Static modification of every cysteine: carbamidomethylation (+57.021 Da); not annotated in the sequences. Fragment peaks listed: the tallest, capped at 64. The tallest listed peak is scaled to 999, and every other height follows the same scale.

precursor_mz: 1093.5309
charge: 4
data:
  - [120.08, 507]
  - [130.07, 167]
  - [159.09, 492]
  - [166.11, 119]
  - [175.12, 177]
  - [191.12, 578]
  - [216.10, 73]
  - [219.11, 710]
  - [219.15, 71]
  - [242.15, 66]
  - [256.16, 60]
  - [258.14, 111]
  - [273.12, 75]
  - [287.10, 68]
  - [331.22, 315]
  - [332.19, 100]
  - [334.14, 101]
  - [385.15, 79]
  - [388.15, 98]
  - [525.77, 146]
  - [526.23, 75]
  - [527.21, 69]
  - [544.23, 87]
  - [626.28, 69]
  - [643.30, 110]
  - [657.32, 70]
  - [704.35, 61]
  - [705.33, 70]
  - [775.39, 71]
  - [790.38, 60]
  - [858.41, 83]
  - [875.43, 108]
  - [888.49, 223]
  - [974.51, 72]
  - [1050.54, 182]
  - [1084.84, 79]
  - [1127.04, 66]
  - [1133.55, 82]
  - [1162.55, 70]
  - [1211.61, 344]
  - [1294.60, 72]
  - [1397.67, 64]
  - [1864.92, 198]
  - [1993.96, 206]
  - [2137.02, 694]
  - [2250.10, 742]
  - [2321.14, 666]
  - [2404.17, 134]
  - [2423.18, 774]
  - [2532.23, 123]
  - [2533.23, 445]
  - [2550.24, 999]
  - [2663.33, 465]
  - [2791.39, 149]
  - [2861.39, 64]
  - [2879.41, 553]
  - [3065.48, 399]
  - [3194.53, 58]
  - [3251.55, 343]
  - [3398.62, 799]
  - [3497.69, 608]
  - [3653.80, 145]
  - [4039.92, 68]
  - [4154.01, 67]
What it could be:
#1 AFINGNTGVVFGEWSEIQTAIE[Methyl]ENQSKIEDYVVENDRR: 70%
#2 AFINGNTGVVFGEWSEIQTAIEE[Methyl]NQSKIEDYVVENDRR: 20%
#3 other: 10%
Too few site-determining ions to place the modification firmly.
From protein: 2,3,4,5-tetrahydropyridine-2,6-dicarboxylate N-acetyltransferase (dapH, O34981)
Observed mass: 4370.094 Da
Matched peaks, assuming the first:
y1: 175.12
y2: 331.22
y2++: 166.11
y8: 1050.54
y8++: 525.77
y10: 1294.60
y11++: 704.35
y15: 1864.92
y16: 1993.96
y17: 2137.02
y18: 2250.10
y19: 2321.14
y20++: 1211.61
y21: 2550.24
y22: 2663.33
y24: 2879.41
y25: 3065.48
y26: 3194.53
y27: 3251.55
y28: 3398.62
y28+++: 1133.55
y29: 3497.69
y31: 3653.80
y35: 4039.92
b2: 219.11
y20-H2O: 2404.17
y21-H2O: 2532.23
y21-NH3: 2533.23
y24-H2O: 2861.39
a2: 191.12
int(NT): 216.10
int(IQ): 242.15
int(GVV): 256.16
int(TGV): 258.14
int(GNT): 273.12
int(FGE): 334.14
imm F: 120.08
imm W: 159.09

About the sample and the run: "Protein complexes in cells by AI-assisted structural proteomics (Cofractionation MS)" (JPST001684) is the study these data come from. The biological material was derived from Bacillus subtilis subsp. subtilis str. 168. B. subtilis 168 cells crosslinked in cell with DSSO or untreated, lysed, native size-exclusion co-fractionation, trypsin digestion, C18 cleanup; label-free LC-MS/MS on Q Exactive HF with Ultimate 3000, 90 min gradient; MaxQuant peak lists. Sample details: strain: 168. The digestion used trypsin.